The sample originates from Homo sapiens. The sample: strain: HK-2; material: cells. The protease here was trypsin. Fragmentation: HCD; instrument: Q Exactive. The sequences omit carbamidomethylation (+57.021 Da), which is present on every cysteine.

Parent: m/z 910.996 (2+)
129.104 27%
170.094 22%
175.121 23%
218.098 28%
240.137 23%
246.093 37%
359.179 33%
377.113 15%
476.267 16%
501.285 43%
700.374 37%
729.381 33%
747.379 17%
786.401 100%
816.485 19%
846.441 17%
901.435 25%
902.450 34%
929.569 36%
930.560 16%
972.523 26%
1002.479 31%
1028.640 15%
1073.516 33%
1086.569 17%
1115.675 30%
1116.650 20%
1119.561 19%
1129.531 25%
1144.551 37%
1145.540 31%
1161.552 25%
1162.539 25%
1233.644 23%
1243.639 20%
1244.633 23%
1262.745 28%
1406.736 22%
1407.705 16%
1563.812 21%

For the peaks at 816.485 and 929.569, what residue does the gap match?
The distance between the peaks is 113.084, which fits the residue mass of leucine or isoleucine (L/I), 113.084.

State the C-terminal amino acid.
R, that is, arginine.

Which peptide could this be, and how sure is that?
EKDGEFSVLQLVGMLR
Certainty: very high
Competing matches: none in contention

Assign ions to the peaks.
{"175.12": "y(1)+", "240.14": "b(2)-H2O+", "476.27": "y(4)+", "816.49": "y(7)+", "929.57": "y(8)+", "1028.64": "y(9)+", "1115.68": "y(10)+", "1262.75": "y(11)+"}